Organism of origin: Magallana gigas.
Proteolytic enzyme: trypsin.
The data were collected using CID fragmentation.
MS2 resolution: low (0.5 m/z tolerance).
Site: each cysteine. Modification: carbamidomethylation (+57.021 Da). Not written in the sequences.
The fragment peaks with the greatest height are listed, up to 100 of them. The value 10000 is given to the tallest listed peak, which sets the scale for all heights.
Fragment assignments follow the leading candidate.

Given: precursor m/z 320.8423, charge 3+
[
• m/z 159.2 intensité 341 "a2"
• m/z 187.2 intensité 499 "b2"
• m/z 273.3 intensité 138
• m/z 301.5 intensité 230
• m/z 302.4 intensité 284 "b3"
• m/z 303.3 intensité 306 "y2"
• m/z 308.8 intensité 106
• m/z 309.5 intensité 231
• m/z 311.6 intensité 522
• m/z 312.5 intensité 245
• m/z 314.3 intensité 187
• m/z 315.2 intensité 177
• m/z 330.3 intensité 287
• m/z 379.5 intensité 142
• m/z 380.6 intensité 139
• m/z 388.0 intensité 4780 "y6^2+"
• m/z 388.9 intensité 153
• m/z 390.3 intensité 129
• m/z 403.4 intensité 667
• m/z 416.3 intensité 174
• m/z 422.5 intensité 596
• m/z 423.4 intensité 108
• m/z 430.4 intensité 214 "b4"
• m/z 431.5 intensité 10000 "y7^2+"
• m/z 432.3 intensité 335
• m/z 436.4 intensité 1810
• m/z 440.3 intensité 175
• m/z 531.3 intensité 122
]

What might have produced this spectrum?
VSDKDLQR
Probability correct: 99%
Next best: none found

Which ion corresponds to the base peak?
m/z 431.5: y7^2+, the last 7 residues (SDKDLQR), charge 2+.

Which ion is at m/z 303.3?
What appears at m/z 303.3 is y2, namely the last 2 residues (QR), charge 1+.

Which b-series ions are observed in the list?
b2, b3 and b4.